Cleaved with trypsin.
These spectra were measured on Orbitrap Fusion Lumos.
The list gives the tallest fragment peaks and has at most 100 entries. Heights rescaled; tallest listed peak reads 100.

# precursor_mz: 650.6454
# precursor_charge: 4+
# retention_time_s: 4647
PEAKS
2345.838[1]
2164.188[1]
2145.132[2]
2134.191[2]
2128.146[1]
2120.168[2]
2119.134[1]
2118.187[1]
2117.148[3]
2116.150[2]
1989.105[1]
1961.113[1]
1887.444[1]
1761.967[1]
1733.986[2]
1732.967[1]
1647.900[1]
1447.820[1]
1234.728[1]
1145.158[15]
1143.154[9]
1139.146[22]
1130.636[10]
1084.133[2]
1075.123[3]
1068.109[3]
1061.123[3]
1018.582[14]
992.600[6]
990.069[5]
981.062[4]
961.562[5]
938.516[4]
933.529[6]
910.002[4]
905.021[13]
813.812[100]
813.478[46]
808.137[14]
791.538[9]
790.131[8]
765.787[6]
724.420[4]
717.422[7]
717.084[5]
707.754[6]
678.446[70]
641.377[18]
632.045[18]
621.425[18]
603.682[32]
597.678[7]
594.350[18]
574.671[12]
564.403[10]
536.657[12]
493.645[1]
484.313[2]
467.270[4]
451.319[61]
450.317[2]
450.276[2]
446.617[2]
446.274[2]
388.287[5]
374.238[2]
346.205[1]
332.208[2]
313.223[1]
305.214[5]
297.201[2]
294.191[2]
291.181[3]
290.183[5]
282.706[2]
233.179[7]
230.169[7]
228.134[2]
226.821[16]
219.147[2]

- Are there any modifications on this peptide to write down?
  Yes, a TMTpro tag on the N-terminus, a TMTpro tag on K6 and a TMTpro tag on K15.

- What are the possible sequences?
  [+304.2071]-TRELEK[+304.2071]LENSLGGIK[+304.2071]
Certainty: 99%

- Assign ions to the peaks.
  451.319 (y1); 564.403 (y2); 282.706 (y2 2+); 621.425 (y3); 678.446 (y4); 992.600 (y7); 1234.728 (y9); 346.205 (b3 2+); 933.529 (b5); 467.270 (b5 2+); 493.645 (b7 3+); 536.657 (b8 3+); 574.671 (b9 3+); 905.021 (b10 2+); 603.682 (b10 3+); 961.562 (b11 2+); 641.377 (b11 3+); 990.069 (b12 2+); 1018.582 (b13 2+); 1075.123 (b14 2+); 717.084 (b14 3+); 1961.113 (b12-H2O); 981.062 (b12-H2O 2+); 228.134 (internal LGG); 305.214 (tag ion); 717.422 (b14 3+ isotope)

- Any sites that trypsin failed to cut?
  2 skipped, after R2 and K6.

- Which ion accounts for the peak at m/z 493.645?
  The signal at m/z 493.645 corresponds to b7 3+, namely the first 7 residues (TRELEKL), charge 3+.